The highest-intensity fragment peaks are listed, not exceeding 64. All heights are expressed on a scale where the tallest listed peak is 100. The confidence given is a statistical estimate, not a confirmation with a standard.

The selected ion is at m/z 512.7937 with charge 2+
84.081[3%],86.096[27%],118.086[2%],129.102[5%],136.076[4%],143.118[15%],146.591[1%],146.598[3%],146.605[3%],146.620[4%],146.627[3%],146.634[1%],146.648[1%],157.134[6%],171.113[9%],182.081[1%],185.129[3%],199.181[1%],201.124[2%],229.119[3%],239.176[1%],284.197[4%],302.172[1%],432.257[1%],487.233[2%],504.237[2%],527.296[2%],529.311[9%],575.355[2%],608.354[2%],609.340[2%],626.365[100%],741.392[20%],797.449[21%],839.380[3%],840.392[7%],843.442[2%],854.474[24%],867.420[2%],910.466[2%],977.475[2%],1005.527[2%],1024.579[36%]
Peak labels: y1 at 118.09, y4 at 432.26, y5 at 529.31, y6 at 626.37, y7 at 741.39, y8 at 854.47, b2 at 171.11, b3 at 284.20, y6-H2O at 608.35, y6-NH3 at 609.34, a2 at 143.12, precursor at 1024.58, int ID-CO at 201.12, int ID at 229.12, Imm-L/I at 86.10
Best match: GIIDPPRTGV [99%]
Precursor mass error: +1.5 ppm
Share of listed intensity explained: 74%
Taxon: Homo sapiens
Stretches of unproven order: G1-I2, R7-G9

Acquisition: The sample originates from Homo sapiens. The spectra come from peptides that were not subjected to protease digestion. The peptides were measured on Orbitrap Fusion.